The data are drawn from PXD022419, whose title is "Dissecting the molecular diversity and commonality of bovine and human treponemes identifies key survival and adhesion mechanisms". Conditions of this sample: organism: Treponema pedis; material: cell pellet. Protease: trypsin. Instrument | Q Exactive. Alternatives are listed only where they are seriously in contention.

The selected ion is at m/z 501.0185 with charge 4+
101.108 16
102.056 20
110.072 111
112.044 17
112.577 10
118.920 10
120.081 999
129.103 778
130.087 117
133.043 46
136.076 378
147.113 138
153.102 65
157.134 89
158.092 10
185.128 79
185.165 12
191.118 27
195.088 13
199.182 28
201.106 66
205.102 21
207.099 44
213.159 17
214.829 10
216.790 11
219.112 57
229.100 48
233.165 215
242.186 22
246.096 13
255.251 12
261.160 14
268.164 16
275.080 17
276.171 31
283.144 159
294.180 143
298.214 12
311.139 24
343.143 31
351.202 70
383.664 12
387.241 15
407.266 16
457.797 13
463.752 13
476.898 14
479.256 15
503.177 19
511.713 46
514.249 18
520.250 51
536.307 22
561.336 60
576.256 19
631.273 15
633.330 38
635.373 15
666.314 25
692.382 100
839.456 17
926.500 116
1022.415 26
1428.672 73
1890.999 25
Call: LFALKPMNC[Carbamidomethyl]PGHVEIFK
Certainty: 0.99
Molecular formula: C93H145N23O22S2
Monoisotopic mass: 2000.0376 Da
Mass error: +3.6 ppm
Share of listed intensity explained: 72%
Backbone bonds with an ion: 9 of 16
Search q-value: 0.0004
From protein: Threonine--tRNA ligase (thrS, S5ZK57)
Location: 247-263
Precursor neutral mass: 2000.045 Da
Stretches of unproven order: L1-F2, A3-K5, M7-C9, P10-H12
Fragment assignments: {"immonium K": 101.108, "immonium E": 102.056, "immonium H": 110.072, "immonium F": 120.081, "y1-H2O": 129.103, "y1-NH3": 130.087, "immonium C(cam)": 133.043, "y1": 147.113, "int. AL-CO": 157.134, "int. AL": 185.128, "int. FA-CO": 191.118, "int. GH": 195.088, "int. PM-CO": 201.106, "int. FA": 219.112, "int. PM": 229.100, "a2": 233.165, "int. LK": 242.186, "b2": 261.160, "int. NC[Carbamidomethyl]": 275.080, "y2-H2O": 276.171, "y2": 294.180, "int. PMN": 343.143, "y3": 407.266, "y8++": 463.752, "y12+++": 476.898, "int. PGHVE": 520.250, "y4": 536.307, "int. PGHVEI": 633.330, "y5": 635.373, "y11++": 666.314, "y8": 926.500, "y12": 1428.672}